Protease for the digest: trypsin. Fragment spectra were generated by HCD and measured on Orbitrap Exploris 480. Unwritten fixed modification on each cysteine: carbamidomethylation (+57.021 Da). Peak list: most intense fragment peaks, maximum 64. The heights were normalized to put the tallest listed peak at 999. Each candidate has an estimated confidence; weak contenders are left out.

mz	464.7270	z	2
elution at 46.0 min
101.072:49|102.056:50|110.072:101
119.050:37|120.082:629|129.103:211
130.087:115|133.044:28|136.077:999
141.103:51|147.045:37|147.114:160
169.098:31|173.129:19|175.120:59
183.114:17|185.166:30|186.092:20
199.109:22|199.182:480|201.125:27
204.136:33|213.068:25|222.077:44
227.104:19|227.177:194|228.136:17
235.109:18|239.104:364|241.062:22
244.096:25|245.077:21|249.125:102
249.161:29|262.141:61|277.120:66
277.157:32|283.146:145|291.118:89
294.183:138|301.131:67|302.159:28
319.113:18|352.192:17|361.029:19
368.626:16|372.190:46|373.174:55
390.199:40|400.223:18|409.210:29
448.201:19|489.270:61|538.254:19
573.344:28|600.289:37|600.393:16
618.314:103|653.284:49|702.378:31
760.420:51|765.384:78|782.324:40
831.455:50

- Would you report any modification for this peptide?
  No, none.

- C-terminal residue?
  K = lysine.

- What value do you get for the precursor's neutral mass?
  With 1.00728 as the proton mass, (m/z − 1.00728) × 2 = 927.439 Da.

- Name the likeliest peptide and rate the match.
  YFEVQDK (99%)

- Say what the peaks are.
  101.072 -> immonium Q; 102.056 -> immonium E; 120.082 -> immonium F; 129.103 -> y1-H2O; 130.087 -> y1-NH3; 136.077 -> immonium Y; 147.114 -> y1; 228.136 -> int. VQ; 244.096 -> int. QD; 249.125 -> int. FE-CO; 262.141 -> y2; 277.120 -> int. FE; 283.146 -> a2; 372.190 -> y3-H2O; 373.174 -> y3-NH3; 390.199 -> y3; 489.270 -> y4; 618.314 -> y5; 765.384 -> y6

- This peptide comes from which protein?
  coproporphyrinogen oxidase (692932, A0A8R2R9N0), residues 214 to 220.

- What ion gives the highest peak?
  The signal at m/z 136.077 corresponds to immonium Y, namely the immonium ion of tyrosine.

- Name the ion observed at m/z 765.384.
  The ion y6 gives the peak at m/z 765.384; it corresponds to the last 6 residues (FEVQDK), charge 1+.

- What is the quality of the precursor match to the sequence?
  Calculated m/z 464.7242 implies an error of +6.1 ppm.